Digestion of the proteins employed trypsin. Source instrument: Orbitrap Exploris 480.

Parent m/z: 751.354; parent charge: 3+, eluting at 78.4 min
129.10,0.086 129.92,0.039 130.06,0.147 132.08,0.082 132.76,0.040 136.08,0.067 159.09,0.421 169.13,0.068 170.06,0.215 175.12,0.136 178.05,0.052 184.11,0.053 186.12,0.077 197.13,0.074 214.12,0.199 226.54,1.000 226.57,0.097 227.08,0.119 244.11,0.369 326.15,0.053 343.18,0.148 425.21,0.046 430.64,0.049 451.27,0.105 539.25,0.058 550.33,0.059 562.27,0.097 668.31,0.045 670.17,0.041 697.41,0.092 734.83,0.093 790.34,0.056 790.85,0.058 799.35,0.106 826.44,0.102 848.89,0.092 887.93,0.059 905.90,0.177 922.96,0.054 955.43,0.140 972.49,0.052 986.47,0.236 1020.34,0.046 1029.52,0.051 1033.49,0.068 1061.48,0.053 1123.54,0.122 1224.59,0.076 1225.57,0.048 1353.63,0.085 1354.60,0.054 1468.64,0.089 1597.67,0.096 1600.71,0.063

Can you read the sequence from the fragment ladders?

The precursor m/z of 751.354 at charge 3+ translates to a neutral mass of 2251.040 Da.

Here is the y series, read from the C-terminus and starting from water plus a proton (19.018):
y1 175.12: +156.10 = R
y3 451.27: +276.15 = a mass that would fit L/I + Y
y4 550.33: +99.06 = V
y5 697.41: +147.08 = F
y6 826.44: +129.03 = E
y7 986.47: +160.03 = C(+57.02)
y8 1123.54: +137.07 = H
y9 1224.59: +101.05 = T
y10 1353.63: +129.04 = E
y11 1468.64: +115.01 = D
y12 1597.67: +129.03 = E
From the final y ion to the full peptide (MH+): 654.38 = a stretch of undetermined residues

The b series goes from the N-terminus, and its starting value is a proton (1.007):
b2 244.11: +243.10 = a mass that would fit D + K, or D + Q, or E + N, or G + W
b3 343.18: +99.07 = V

Joining the ladders at b 343.18 and y 1597.67: 312.20 = possibly R + R

So far the sequence reads <243.10>V<312.20>EDETHC[Carbamidomethyl]EFV<276.15>R, with masses in place of the unread parts.

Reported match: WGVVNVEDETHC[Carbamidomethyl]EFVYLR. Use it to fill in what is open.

243.10 = WG (calculated 243.101)
312.20 = VNV (calculated 312.180)
276.15 = YL (calculated 276.147)
Calculated mass 2251.037 Da; observed 2251.040 Da.

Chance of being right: 99%
Fragment annotation:
imm(W): 159.09
b2: 244.11
y7: 986.47
VN internal: 214.12
y14^2: 905.90
b3: 343.18
y15^2: 955.43
y1: 175.12
y8: 1123.54
y12^2: 799.35
y3: 451.27
y6: 826.44
y8^2: 562.27
y12: 1597.67
y11^2: 734.83
y5: 697.41
y13^2: 848.89
y11: 1468.64
y10: 1353.63
VN-28 internal: 186.12
y9: 1224.59
y17^2: 1033.49
imm(Y): 136.08
y4: 550.33
b5-17: 539.25
y12-18^2: 790.34
y10-18^2: 668.31